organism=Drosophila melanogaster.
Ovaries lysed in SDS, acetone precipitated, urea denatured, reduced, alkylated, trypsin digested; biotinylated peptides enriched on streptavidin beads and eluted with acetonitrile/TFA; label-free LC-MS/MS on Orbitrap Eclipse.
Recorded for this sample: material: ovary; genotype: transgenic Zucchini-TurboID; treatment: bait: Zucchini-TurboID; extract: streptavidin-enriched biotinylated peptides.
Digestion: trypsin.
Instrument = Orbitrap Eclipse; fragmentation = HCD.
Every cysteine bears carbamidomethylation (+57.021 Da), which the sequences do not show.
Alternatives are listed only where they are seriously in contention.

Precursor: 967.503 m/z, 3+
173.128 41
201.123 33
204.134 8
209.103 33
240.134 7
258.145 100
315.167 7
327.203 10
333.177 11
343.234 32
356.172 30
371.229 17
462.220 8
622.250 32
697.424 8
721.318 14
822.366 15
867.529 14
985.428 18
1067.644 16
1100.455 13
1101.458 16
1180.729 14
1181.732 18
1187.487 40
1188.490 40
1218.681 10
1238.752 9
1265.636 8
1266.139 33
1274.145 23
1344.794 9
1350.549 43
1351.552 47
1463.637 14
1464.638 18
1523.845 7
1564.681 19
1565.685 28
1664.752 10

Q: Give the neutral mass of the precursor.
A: Mass (neutral) 2899.487 Da, computed as (m/z − 1.00728) × 3.

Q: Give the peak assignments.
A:
y2+ +GK 204.134
y3+ +E 333.177
y4+ +E 462.220
y5+ +C 622.250
y6+ +V 721.318
y7+ +T 822.366
y8+ +Y 985.428
y9+ +D 1100.455
y10+ +S 1187.487
y11+ +Y 1350.549
y12+ +L 1463.637
y13+ +T 1564.681
y22++ 1265.636
b2+ +SL 201.123
b3+ +G 258.145
b4+ +L 371.229
b7+ +PTK 697.424
b10+ +LEK 1067.644
y3-H2O+ 315.167
b3-H2O+ 240.134
a2+ 173.128
a4+ 343.234
internal PTK 327.203
y9+ iso1 1101.458
y10+ iso1 1188.490
y11+ iso1 1351.552
y12+ iso1 1464.638
y13+ iso1 1565.685

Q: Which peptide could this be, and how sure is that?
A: SLGLPTKLEKGIVTLYSDYTVCEEGK (98%)

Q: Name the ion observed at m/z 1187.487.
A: That peak, m/z 1187.487, is y10+: the last 10 residues (SDYTVCEEGK), charge 1+.

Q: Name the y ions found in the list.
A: y2, y3, y4, y5, y6, y7, y8, y9, y10, y11, y12, y13 and y22.